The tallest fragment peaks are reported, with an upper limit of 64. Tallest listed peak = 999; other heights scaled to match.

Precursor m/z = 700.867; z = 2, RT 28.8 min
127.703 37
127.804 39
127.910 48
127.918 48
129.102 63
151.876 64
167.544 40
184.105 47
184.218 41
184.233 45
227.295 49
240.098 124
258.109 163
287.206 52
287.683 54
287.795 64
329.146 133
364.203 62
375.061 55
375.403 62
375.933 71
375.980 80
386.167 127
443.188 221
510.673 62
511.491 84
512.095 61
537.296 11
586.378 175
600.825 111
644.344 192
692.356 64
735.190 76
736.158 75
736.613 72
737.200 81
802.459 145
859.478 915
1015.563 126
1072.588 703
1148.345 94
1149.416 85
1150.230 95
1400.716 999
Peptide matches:
1) (+42.01)-ASGAGGVGGGGGGKIRT	99%
Modified residues: acetylation on the N-terminus
Molecular formula: C56H97N21O21
Theoretical neutral mass: 1399.7168 Da
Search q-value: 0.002
Source protein: Nuclear pore complex protein Nup153 (NUP153, P49790)
Taxon: Homo sapiens
Assigned peaks: 240.098 -> b3-H2O, 258.109 -> b3, 329.146 -> b4, 386.167 -> b5, 443.188 -> b6, 600.825 -> y15^2+, 644.344 -> y16^2+, 692.356 -> parent-NH3^2+, 802.459 -> y9, 859.478 -> y10, 1015.563 -> y12, 1072.588 -> y13, 1400.716 -> parent

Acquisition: Origin (species): Homo sapiens. Conditions of this sample: strain: SU-DIPG35; material: cultured cells; health: diffuse intrinsic pontine glioma; medium: tumor stem medium; extract: HLA-A2 peptide pull-down (BB7.2); method: Q Exactive Plus, nanoLC-MS/MS DDA. Prep note: protease digestion skipped.